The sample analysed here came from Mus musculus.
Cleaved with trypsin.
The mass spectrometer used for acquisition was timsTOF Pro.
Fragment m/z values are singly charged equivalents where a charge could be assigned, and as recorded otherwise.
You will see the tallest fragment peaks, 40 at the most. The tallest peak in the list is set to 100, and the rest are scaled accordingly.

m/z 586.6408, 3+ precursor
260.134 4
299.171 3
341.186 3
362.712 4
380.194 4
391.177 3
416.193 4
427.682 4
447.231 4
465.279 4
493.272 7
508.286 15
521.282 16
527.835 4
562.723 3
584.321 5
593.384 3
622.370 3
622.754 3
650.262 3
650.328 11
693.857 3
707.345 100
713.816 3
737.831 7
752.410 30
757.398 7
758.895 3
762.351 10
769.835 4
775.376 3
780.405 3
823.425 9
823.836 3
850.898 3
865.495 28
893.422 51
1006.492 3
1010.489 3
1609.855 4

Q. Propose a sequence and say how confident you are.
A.
1. LMKPGGPALWGEAFQR [almost certain, 99%]

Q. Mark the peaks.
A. 341.19 is b7++, 380.19 is internal-PGGPA, 493.27 is internal-PGGPAL, 521.28 is y4, 584.32 is b6, 650.33 is y5, 707.35 is y6, 752.41 is b8, 757.40 is y14++, 865.50 is b9, 893.42 is y7

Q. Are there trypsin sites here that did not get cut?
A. No missed cleavages.

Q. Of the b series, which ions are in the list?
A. b6, b7, b8 and b9.

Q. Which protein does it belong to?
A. Nipsnap homolog 3A (Nipsnap3a, B1AWZ3), residues 152 to 167.